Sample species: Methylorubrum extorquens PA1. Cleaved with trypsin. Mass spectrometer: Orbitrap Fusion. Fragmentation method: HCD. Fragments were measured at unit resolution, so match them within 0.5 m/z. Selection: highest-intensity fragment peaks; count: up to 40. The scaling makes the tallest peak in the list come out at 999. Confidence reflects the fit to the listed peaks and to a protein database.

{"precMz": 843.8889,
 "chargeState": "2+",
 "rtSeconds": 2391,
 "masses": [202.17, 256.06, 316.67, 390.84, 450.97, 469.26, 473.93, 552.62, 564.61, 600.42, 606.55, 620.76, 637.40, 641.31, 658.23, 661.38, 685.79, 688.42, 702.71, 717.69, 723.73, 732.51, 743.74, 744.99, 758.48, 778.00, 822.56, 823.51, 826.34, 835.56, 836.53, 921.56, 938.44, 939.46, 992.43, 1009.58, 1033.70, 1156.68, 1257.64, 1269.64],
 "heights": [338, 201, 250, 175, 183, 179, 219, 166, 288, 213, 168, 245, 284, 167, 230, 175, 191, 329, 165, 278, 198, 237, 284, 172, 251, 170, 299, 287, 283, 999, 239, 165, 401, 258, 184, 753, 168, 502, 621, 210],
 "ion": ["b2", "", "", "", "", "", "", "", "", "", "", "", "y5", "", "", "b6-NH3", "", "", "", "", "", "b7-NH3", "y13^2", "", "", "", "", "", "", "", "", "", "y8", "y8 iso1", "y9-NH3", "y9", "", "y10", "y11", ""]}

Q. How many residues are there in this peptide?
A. Residue count: 15.

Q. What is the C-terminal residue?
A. It is lysine (K).

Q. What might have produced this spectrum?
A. NSDLTFADADYNRGK, 99%